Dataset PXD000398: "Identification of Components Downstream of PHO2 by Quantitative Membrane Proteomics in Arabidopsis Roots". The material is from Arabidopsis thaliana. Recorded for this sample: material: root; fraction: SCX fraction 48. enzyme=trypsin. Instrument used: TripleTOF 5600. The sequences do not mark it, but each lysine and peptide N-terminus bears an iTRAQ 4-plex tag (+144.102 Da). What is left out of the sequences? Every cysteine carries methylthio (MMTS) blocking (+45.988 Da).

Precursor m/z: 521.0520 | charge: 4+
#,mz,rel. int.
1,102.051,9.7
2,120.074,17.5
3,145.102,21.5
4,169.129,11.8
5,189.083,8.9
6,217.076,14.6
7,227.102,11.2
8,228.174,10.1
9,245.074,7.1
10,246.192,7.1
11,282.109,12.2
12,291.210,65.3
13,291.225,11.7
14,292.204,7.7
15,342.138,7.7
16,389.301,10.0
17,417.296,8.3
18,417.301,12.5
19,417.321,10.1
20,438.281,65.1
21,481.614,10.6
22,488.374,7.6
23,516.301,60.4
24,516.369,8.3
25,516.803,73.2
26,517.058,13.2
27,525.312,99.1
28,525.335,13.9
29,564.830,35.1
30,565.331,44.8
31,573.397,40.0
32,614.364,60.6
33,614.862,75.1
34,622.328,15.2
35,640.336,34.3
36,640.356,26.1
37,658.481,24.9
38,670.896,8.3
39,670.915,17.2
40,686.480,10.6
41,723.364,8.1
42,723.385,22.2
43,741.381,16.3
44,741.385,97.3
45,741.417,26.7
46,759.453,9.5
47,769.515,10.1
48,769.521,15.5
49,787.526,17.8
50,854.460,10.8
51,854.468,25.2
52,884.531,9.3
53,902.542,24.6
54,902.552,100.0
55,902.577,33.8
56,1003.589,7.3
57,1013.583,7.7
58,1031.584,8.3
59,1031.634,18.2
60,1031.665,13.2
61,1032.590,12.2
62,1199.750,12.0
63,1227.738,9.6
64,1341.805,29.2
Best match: KVGLTDEPVITDSFK
Confidence: 0.99
Mods: only the fixed ones; Chemical formula: C86[13C]9H157N20[15N]3O28; Error: +0.4 ppm; Backbone bonds with an ion: 14 of 14; Order not shown by the fragments: none
Ions assigned:
227.102	internal-EP
245.074	internal-DE
291.210	y1
389.301	a1
417.301	b1
438.281	y2
488.374	a2
516.301	b7^2
516.369	b2
516.803	precursor-NH3^4
517.058	precursor-NH3^4 isotope
525.312	y3
564.830	b8^2
565.331	b8^2 isotope
573.397	b3
614.364	b9^2
614.862	b9^2 isotope
622.328	y4-H2O
640.336	y4
658.481	a4
670.896	b10^2
686.480	b4
723.385	y5-H2O
741.385	y5
769.515	b5-H2O
787.526	b5
854.468	y6
884.531	b6-H2O
902.552	b6
1003.589	a7
1013.583	b7-H2O
1031.584	b7
1032.590	y8-H2O
1227.738	b9